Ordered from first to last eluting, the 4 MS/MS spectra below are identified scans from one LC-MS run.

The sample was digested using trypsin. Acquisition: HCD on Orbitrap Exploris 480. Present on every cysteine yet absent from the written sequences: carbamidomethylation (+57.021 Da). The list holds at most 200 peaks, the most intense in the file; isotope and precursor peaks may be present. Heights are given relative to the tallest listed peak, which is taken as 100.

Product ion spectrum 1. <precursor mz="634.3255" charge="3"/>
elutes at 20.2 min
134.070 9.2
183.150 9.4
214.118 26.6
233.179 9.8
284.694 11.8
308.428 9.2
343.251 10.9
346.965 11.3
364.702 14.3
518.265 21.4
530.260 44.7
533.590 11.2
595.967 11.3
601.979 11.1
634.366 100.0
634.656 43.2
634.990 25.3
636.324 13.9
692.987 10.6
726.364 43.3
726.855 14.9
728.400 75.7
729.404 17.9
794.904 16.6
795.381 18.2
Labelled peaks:
b2 214.118
y8 2+ 364.702
y6 518.265
y17 3+ 530.260
y16 2+ 726.364
y8 728.400
y8 isotope 729.404
y17 2+ 794.904
Top hit: VNVHGGACALGHPIGASGAR, probability 90%
PTMs: only the fixed ones | Measured neutral mass: 1899.955 Da | Stretches of unproven order: V1-N2, G5-H12, P13-I14, G15-R20

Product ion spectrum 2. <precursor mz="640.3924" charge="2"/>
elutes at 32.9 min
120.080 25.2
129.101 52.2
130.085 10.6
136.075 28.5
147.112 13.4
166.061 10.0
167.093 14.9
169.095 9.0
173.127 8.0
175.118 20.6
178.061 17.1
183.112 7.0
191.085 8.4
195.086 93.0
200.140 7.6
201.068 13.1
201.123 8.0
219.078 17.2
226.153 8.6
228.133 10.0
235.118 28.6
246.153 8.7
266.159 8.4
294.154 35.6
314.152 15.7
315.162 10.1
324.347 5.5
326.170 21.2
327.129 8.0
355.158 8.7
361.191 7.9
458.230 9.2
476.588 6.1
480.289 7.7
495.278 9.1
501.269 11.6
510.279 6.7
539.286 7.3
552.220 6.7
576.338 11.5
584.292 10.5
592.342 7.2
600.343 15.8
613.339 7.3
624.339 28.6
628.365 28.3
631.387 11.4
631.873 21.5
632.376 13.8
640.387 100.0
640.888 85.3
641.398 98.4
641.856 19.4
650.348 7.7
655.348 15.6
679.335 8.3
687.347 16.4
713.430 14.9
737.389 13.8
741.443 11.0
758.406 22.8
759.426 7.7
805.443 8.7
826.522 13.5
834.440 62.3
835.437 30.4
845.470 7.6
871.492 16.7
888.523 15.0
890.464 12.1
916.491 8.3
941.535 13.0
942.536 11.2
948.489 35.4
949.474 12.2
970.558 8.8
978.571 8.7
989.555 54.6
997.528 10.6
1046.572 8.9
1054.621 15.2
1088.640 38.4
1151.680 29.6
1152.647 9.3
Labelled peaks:
y1 175.118
b2 226.153
y5 501.269
y11 2+ 576.338
y6 600.343
parent-H2O 2+ 631.387
parent-NH3 2+ 631.873
parent-NH3 2+ isotope 632.376
parent 2+ 640.387
parent 2+ isotope 640.888
y7 713.430
y8 826.522
y9 941.535
y9 isotope 942.536
y10 1054.621
b11-NH3 1088.640
y11 1151.680
Top hit: KPLDILVATPGR, probability 99%
PTMs: none | Measured neutral mass: 1278.770 Da | Stretches of unproven order: A8-G11

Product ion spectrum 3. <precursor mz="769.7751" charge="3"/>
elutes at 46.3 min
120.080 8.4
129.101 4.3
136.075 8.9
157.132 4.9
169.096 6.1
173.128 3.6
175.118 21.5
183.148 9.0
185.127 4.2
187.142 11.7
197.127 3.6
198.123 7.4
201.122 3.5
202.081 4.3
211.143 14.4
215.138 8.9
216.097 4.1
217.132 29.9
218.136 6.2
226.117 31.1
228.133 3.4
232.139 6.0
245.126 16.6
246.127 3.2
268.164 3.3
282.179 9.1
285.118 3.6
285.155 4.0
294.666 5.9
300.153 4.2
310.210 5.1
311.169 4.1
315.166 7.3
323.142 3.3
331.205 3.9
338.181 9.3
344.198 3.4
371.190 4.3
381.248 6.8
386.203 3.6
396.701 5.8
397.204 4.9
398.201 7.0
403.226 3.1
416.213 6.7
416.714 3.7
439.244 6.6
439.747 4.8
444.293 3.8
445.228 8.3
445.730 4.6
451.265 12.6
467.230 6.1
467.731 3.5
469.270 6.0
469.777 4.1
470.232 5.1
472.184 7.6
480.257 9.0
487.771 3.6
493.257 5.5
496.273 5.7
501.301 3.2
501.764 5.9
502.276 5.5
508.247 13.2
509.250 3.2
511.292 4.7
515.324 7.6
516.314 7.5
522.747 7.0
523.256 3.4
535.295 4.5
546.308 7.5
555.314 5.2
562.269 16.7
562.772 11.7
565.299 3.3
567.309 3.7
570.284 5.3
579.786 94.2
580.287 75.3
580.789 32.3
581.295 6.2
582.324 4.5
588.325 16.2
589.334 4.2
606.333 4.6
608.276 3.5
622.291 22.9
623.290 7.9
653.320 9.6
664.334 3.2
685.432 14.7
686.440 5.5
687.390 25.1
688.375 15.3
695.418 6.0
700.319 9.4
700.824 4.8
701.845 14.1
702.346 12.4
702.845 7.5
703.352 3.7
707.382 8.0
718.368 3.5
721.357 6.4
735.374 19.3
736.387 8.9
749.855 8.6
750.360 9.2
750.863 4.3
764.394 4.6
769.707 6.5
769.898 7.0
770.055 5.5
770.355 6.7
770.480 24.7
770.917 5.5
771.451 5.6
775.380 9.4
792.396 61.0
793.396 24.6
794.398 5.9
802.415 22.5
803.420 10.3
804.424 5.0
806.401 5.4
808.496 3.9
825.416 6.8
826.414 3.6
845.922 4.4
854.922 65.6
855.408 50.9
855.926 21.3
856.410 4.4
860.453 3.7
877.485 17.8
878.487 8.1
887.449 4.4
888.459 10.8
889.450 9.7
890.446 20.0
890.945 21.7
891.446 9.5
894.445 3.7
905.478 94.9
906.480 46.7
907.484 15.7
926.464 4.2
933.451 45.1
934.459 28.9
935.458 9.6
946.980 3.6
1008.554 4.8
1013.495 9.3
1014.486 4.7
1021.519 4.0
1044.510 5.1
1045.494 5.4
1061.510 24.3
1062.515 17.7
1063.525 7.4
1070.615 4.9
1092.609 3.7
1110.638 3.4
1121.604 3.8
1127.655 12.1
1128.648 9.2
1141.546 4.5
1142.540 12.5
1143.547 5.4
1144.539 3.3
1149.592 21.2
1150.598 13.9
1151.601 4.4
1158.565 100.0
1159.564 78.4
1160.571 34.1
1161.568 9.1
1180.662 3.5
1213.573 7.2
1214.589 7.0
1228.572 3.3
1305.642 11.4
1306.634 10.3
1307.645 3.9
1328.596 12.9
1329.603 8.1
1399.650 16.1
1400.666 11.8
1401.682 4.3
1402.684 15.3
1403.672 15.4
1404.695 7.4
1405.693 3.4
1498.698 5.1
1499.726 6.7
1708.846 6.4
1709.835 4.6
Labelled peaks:
y1 175.118
y2 232.139
y3 331.205
y4 444.293
b9 2+ 469.270
b10-NH3 2+ 496.273
y5 515.324
b11-H2O 2+ 546.308
b11 2+ 555.314
b6-NH3 565.299
b12-NH3 2+ 582.324
y7 685.432
y7 isotope 686.440
b7 695.418
b15-NH3 2+ 718.368
b8 808.496
y11 1070.615
b11-NH3 1092.609
y12-NH3 1110.638
y12 1127.655
b12 1180.662
Top hit: LRPGGTIIEATAGNTGLGLALVGR, probability 90%
PTMs: none | Measured neutral mass: 2306.303 Da | Stretches of unproven order: L1-I7, A10-T11, N14-L17, G18-L19
Another precursor seems to contribute: LTNSLAPLVADAESTHGDLLDR (3+), giving b2 215.138, y3 403.226, b4 416.213, y4 516.314, y7 825.416, y8 926.464, y9 1013.495, y10 1142.540, y11 1213.573, y12 1328.596, y14 1498.698, y16 1708.846

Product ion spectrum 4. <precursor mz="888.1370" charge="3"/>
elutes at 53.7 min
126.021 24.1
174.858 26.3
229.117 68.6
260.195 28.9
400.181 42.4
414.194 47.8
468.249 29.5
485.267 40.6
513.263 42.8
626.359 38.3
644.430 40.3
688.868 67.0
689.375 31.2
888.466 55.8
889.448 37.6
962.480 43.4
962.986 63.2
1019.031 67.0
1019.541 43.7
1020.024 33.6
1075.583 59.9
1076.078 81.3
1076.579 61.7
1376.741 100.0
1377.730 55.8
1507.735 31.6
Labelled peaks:
b2 229.117
y2 260.195
DANV internal 400.181
b4 414.194
a5 485.267
b5 513.263
b6 626.359
y6 644.430
y13 2+ 688.868
y13 2+ isotope 689.375
y18 2+ 962.480
y18 2+ isotope 962.986
y19 2+ 1019.031
y19 2+ isotope 1019.541
y20 2+ 1075.583
y20 2+ isotope 1076.078
y20 2+ 2nd isotope 1076.579
y13 1376.741
Top hit: LDANVLITDLSMPGDKYGDGITLIK, probability 90%
PTMs: none | Measured neutral mass: 2661.389 Da | Stretches of unproven order: L1-D2, A3-N4, T8-M12, P13-D19, G20-L23, I24-K25